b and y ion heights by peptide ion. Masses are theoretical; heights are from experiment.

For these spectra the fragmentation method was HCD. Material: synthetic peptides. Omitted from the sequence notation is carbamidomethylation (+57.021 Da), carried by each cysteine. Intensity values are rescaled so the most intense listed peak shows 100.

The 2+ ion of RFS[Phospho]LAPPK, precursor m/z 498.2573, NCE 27
147.1128 | 11 [y1]; 244.1656 | 28 [y2]; 304.1768 | 4 [b2]; 328.1518 | 2 [b5^2]; 341.2183 | 100 [y3]
376.6782 | 5 [b6^2]; 412.2554 | 5 [y4]; 471.1752 | 1 [b3]; 525.3395 | 3 [y5]; 584.2592 | 6 [b4]
655.2963 | 84 [b5]; 752.3491 | 4 [b6]; 849.4019 | 1 [b7]

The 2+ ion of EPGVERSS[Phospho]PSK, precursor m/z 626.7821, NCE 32
147.1128 | 35 [y1]; 227.1026 | 5 [b2]; 234.1448 | 13 [y2]; 331.1976 | 100 [y3]; 383.1925 | 5 [b4]
485.2237 | 3 [y8^2]; 498.1960 | 4 [y4]; 513.7344 | 22 [y9^2]; 562.2608 | 73 [y10^2]; 585.2280 | 6 [y5]
668.3362 | 8 [b6]; 741.3291 | 7 [y6]; 755.3682 | 8 [b7]; 870.3717 | 19 [y7]; 969.4401 | 4 [y8]
1026.4615 | 22 [y9]; 1106.4514 | 9 [b10]

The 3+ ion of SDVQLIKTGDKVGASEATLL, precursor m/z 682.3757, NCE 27
132.1019 | 100 [y1]; 203.0663 | 17 [b2]; 245.1860 | 83 [y2]; 302.1347 | 37 [b3]; 346.2336 | 6 [y3]
430.1932 | 49 [b4]; 543.2773 | 83 [b5]; 633.3454 | 6 [y6]; 642.8615 | 6 [b12^2]; 656.3614 | 57 [b6]
671.3723 | 6 [b13^2]; 706.8908 | 6 [b14^2]; 750.4069 | 14 [b15^2]; 784.4564 | 6 [b7]; 814.9282 | 49 [b16^2]
850.4467 | 43 [b17^2]; 885.5040 | 14 [b8]; 900.9705 | 71 [b18^2]; 957.5126 | 17 [b19^2]; 1057.5524 | 14 [b10]
1185.6473 | 9 [b11]; 1284.7158 | 6 [b12]

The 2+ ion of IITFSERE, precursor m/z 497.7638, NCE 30
148.0604 | 6 [y1]; 227.1754 | 19 [b2]; 304.1616 | 3 [y2]; 328.2231 | 3 [b3]; 384.6798 | 1 [y6^2]
433.2041 | 2 [y3]; 520.2361 | 15 [y4]; 667.3046 | 17 [y5]; 768.3522 | 100 [y6]; 881.4363 | 10 [y7]

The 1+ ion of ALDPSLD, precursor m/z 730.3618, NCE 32
185.1284 | 11 [b2]; 247.1288 | 19 [y2]; 300.1554 | 18 [b3]; 334.1609 | 10 [y3]; 397.2082 | 2 [b4]
431.2137 | 100 [y4]; 484.2402 | 11 [b5]; 546.2406 | 10 [y5]; 597.3243 | 10 [b6]

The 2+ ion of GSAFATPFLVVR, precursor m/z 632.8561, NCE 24
145.0608 | 2 [b2]; 175.1190 | 4 [y1]; 216.0979 | 13 [b3]; 274.1874 | 7 [y2]; 363.1663 | 14 [b4]
365.7342 | 3 [y6^2]; 373.2558 | 5 [y3]; 416.2580 | 5 [y7^2]; 434.2034 | 18 [b5]; 486.3398 | 2 [y4]
525.3107 | 5 [y9^2]; 535.2511 | 17 [b6]; 560.8293 | 3 [y10^2]; 730.4610 | 100 [y6]; 831.5087 | 61 [y7]
902.5458 | 52 [y8]; 1049.6143 | 12 [y9]; 1120.6514 | 1 [y10]

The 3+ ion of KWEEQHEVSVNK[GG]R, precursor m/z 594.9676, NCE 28
175.1190 | 3 [y1]; 417.2568 | 4 [y2]; 419.6957 | 20 [b6^2]; 484.2170 | 65 [b7^2]; 531.2997 | 13 [y3]
533.7513 | 23 [b8^2]; 541.7887 | 11 [y8^2]; 577.2673 | 17 [b9^2]; 605.8180 | 7 [y9^2]; 630.3682 | 16 [y4]
701.3253 | 10 [b5]; 717.4002 | 63 [y5]; 734.8606 | 32 [y11^2]; 816.4686 | 51 [y6]; 827.9003 | 100 [y12^2]
838.3842 | 8 [b6]; 945.5112 | 22 [y7]; 1082.5702 | 4 [y8]